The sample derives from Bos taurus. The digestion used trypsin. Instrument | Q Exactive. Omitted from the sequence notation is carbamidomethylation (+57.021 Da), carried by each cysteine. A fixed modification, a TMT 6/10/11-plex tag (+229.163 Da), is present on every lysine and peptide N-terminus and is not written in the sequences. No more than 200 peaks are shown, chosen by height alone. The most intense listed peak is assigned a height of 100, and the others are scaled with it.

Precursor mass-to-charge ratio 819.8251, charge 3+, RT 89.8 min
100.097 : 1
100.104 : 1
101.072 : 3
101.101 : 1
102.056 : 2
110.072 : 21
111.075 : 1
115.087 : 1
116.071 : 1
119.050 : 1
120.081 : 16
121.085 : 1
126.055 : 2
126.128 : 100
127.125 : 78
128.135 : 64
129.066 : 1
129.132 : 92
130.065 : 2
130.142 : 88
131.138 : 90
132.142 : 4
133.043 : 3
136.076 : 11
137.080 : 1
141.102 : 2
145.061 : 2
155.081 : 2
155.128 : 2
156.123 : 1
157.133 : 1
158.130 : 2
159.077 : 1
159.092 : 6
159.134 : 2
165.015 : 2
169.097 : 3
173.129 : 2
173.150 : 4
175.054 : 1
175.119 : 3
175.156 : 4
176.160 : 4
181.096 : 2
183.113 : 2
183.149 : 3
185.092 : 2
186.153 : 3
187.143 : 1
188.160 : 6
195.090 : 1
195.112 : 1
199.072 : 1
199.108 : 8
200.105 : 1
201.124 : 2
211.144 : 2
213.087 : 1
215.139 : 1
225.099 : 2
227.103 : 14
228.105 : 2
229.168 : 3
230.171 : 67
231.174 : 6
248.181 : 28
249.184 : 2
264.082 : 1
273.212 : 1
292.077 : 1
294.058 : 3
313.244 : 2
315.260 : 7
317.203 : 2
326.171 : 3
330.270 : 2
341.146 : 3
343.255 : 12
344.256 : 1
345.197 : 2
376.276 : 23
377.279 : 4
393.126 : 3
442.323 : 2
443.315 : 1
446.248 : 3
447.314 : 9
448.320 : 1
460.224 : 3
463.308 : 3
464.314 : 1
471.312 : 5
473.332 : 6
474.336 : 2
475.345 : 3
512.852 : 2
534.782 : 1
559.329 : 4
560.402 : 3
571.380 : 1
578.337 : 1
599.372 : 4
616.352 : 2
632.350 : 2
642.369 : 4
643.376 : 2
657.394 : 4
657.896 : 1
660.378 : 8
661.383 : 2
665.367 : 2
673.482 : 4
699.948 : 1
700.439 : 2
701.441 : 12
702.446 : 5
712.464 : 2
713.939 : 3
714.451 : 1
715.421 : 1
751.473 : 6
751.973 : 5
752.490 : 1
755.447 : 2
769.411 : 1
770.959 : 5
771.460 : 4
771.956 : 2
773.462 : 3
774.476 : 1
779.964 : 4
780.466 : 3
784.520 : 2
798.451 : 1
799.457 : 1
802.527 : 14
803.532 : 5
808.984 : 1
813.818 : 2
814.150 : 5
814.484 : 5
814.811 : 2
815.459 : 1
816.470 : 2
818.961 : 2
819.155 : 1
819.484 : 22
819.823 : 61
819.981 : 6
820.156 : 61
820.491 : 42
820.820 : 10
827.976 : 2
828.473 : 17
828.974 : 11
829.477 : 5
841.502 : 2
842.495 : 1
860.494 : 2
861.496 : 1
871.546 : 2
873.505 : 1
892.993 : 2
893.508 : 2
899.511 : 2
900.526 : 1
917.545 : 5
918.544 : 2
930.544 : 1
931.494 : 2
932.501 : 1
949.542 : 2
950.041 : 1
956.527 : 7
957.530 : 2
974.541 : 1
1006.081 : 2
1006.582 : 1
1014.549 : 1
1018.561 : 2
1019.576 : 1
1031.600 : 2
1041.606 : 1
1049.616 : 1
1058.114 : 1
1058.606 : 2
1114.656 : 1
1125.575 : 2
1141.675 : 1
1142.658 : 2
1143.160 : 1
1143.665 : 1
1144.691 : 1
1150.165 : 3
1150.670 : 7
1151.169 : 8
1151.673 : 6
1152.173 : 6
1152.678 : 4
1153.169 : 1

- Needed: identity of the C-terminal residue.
  Lysine (K).

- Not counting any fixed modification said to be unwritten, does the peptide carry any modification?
  Yes; deamidation on N10.

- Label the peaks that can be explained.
  y1 (376.276) | y2 (447.314) | y3 (560.402) | y4 (673.482) | y5 (802.527) | y6 (917.545) | y7 (1031.600) | y8 (1144.691) | y9++ (751.473) | y10++ (808.984) | y11++ (873.505) | y14++ (1058.114) | b1 (343.255) | b2 (471.312) | b3 (599.372) | b4 (712.464) | b5 (841.502) | b6 (956.527) | b7++ (657.394) | b8++ (713.939) | b9++ (770.959) | b10++ (828.473) | b11++ (892.993) | b12++ (949.542) | b13++ (1006.081) | b14++ (1041.606) | y5-H2O (784.520) | y6-NH3 (900.526) | a1 (315.260) | a2 (443.315) | a3 (571.380) | precursor-H2O+++ (813.818) | precursor-NH3+++ (814.150) | precursor+++ (819.823) | int LEDK (715.421) | Imm-Q (101.072) | Imm-E (102.056) | intact tag (230.171) | reporter (126.128) | reporter (127.125) | reporter (128.135) | reporter (129.132) | reporter (130.142) | reporter (131.138) | reporter 13C (132.142) | intact tag 13C (231.174) | b1 13C (344.256) | y1 13C (377.279) | y2 13C (448.320) | b7++ 13C (657.896) | y9++ 13C (751.973) | b9++ 13C (771.460) | b9++ 13C2 (771.956) | y5 13C (803.532) | precursor-NH3+++ 13C (814.484) | precursor+++ 13C (820.156) | precursor+++ 13C2 (820.491) | precursor+++ 13C3 (820.820) | b10++ 13C (828.974) | b10++ 13C2 (829.477) | y6 13C (918.544) | b12++ 13C (950.041) | b6 13C (957.530) | b13++ 13C (1006.582) | y14++ 13C (1058.606)

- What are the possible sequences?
  LQQLEDKLNN(+0.98)ELLAK
Estimated probability: 99%
Other possibilities: none in contention